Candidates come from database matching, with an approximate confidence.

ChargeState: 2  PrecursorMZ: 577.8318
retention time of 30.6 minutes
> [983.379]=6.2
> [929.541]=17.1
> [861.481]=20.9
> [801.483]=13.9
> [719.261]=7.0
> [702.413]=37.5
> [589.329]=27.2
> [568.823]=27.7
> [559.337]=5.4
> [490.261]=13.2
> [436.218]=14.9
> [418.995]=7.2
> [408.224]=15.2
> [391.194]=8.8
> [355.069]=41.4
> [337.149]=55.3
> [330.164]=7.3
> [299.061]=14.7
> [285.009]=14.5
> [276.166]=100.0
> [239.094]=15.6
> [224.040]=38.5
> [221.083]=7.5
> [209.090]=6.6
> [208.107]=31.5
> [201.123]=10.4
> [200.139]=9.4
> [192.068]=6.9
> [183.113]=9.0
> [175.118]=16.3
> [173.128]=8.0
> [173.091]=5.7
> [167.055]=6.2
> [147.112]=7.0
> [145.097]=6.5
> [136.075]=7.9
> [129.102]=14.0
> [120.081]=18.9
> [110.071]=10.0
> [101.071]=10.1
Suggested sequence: QPQVLVVDTR
Confidence: 0.99
Mods: none
Chemical formula: C50H87N15O16
Theoretical neutral mass: 1153.6455 Da
Matched intensity: 57%
Precursor neutral mass: 1153.649 Da
Residues whose order the peaks leave open: Q1-P2
Identified fragments: 175.12 -> y1+ +R | 276.17 -> y2+ +T | 391.19 -> y3+ +D | 490.26 -> y4+ +V | 589.33 -> y5+ +V | 702.41 -> y6+ +L | 801.48 -> y7+ +V | 929.54 -> y8+ +Q | 208.11 -> b2-H2O+ | 209.09 -> b2-NH3+ | 337.15 -> b3-NH3+ | 436.22 -> b4-NH3+ | 861.48 -> b8-H2O+ | 101.07 -> a1+ | 568.82 -> prec-H2O++

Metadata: enzyme=trypsin. The instrument was Q Exactive HF.